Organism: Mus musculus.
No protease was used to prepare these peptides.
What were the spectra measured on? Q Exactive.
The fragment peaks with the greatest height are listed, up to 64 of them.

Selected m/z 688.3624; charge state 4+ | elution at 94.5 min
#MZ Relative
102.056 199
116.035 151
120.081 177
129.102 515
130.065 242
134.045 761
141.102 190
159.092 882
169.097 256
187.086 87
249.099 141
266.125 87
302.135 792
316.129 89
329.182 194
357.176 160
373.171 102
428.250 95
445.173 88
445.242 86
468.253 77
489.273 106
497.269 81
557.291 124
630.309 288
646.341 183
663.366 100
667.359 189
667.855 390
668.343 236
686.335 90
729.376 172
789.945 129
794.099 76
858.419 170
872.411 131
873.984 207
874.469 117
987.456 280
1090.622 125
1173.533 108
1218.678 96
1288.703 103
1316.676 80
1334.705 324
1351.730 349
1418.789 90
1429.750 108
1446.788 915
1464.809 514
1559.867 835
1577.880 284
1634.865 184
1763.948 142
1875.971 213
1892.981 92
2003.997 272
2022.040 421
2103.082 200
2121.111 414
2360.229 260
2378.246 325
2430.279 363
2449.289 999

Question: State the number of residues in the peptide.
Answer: 24 residues long.

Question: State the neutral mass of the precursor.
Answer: The calculation (m/z − 1.00728) × 4 returns 2749.420 Da.

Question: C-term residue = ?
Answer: Aspartate, written D.

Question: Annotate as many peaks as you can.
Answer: 134.045 -> y1, 302.135 -> y3, 373.171 -> y4, 630.309 -> y6, 729.376 -> y7, 858.419 -> y8, 987.456 -> y9, 1173.533 -> y10, 266.125 -> b2, 663.366 -> b6, 1351.730 -> b12, 1464.809 -> b13, 1577.880 -> b14, 1763.948 -> b15, 1892.981 -> b16, 2022.040 -> b17, 2121.111 -> b18, 2378.246 -> b20, 2449.289 -> b21, 116.035 -> y1-H2O, 249.099 -> b2-NH3, 646.341 -> b6-NH3, 489.273 -> b9-H2O++, 1090.622 -> b10-H2O, 1218.678 -> b11-H2O, 1334.705 -> b12-NH3, 667.359 -> b12-H2O++, 667.855 -> b12-NH3++, 1446.788 -> b13-H2O, 1559.867 -> b14-H2O, 873.984 -> b15-NH3++, 1875.971 -> b16-NH3, 2103.082 -> b18-H2O, 2360.229 -> b20-H2O, 141.102 -> int. AP-CO, 169.097 -> int. AP, 316.129 -> int. WE, 329.182 -> int. KEA, 357.176 -> int. LQD, 428.250 -> int. VKEA, 445.173 -> int. WEE, 102.056 -> Imm-E, 120.081 -> Imm-F, 159.092 -> Imm-W

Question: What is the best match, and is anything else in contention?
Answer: QHGRALGKFLQDILWEEVKEAPAD
Certainty: 99%

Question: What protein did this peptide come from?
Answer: Appetite-regulating hormone (Ghrl, Q9EQX0), residues 93 to 116.

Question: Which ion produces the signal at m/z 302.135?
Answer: Peak at m/z 302.135, assigned y3: the last 3 residues (PAD), charge 1+.

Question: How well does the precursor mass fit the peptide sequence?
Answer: Theory gives m/z 688.3620; the error is then +0.6 ppm.

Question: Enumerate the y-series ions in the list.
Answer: y1, y3, y4, y6, y7, y8, y9 and y10.